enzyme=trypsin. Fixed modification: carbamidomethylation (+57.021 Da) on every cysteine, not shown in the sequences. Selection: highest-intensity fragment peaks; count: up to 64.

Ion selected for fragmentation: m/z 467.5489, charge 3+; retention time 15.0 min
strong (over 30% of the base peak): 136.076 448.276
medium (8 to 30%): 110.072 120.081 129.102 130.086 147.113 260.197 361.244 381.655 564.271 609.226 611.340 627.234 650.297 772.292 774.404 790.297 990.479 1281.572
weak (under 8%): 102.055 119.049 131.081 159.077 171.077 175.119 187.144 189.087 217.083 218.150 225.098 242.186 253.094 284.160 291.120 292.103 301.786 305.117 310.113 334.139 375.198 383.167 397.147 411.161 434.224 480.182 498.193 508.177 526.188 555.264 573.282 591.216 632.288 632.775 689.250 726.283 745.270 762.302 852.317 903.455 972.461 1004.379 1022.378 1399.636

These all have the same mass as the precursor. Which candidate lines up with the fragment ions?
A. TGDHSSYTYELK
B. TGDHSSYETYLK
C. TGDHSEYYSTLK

C, i.e. TGDHSEYYSTLK. Looking at matched b and y ions, we get 9 for A, 9 for B and 15 for C.

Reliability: firm
Peak identities: 136.076 -> Imm-Y | 448.276 -> y_4 | 129.102 -> y_1-H2O | 611.340 -> y_5 | 147.113 -> y_1 | 110.072 -> Imm-H | 790.297 -> b_7 | 990.479 -> y_8 | 627.234 -> b_6 | 260.197 -> y_2 | 609.226 -> b_6-H2O | 130.086 -> y_1-NH3 | 1281.572 -> y_11-H2O | 774.404 -> y_6 | 650.297 -> y_11++ | 772.292 -> b_7-H2O | 361.244 -> y_3 | 564.271 -> y_9++ | 310.113 -> internal-GDH | 903.455 -> y_7 | 411.161 -> b_4 | 253.094 -> internal-DH | 555.264 -> y_9-H2O++ | 225.098 -> internal-HS | 762.302 -> a_7 | 189.087 -> internal-ST | 242.186 -> y_2-H2O | 498.193 -> b_5 | 480.182 -> b_5-H2O | 397.147 -> internal-GDHS | 102.055 -> Imm-E | 171.077 -> internal-ST-H2O | 383.167 -> a_4 | 131.081 -> a_2 | 159.077 -> b_2 | 305.117 -> b_6-H2O++ | 1022.378 -> b_9-H2O | 972.461 -> y_8-H2O | 217.083 -> internal-SE